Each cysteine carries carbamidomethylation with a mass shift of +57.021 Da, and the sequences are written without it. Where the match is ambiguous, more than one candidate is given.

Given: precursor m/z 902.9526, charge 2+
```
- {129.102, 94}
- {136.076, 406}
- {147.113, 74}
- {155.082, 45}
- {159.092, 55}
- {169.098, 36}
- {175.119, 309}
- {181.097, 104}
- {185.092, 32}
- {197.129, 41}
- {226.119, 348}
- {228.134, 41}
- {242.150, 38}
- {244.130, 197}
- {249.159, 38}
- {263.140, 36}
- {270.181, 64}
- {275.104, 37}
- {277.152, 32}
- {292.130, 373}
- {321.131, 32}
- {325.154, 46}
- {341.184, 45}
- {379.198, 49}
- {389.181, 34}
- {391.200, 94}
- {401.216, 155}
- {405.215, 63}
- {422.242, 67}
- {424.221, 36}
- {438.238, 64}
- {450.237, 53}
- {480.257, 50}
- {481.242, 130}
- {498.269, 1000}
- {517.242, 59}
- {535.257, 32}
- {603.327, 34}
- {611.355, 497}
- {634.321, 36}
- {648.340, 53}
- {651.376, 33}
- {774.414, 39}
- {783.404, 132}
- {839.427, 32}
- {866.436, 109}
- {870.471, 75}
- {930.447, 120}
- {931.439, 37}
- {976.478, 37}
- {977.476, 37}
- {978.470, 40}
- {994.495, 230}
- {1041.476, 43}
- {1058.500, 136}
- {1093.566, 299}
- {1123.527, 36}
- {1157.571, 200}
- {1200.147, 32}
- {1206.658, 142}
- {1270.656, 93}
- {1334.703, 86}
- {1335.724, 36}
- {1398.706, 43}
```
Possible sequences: {"GSVYQIVQM[Oxidation]GDLPPER": "99%"}
PTMs: oxidation on M9 | Formula: C78H125N21O26S | Share of listed intensity explained: 77% | Bonds covered: 11 of 15 | Protein: Putative general secretion pathway protein D (NITMOv2_4575, A0A0K2GJ26) | Position in protein: 157-172 | Observed mass: 1803.891 Da | Stretches of unproven order: G1-V3, G10-D11, P14-E15
Annotation:
136.076,imm. Y
175.119,y1
226.119,b3-18
228.134,internal VQ
242.150,internal QI
244.130,b3
263.140,internal VY
292.130,internal YQ
389.181,b4-18
391.200,internal VYQ
401.216,y3
405.215,internal YQI
480.257,y4-18
481.242,y4-17
498.269,y4
517.242,b5-18
535.257,b5
611.355,y5
648.340,b6
783.404,y7
866.436,y8-64
930.447,y8
994.495,y9-64
1041.476,y9-17
1058.500,y9
1093.566,y10-64
1157.571,y10
1206.658,y11-64
1270.656,y11
1398.706,y12

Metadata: Organism of origin: Nitrospira moscoviensis. Conditions of this sample: strain: M-1; genome: NZ_CP011801.1; material: cells; medium: NOB mineral salts medium with nitrite; setting: membrane bioreactor, steady state; extract: membrane protein fraction (DDM solubilised). Cleaved with trypsin. Which instrument? Q Exactive.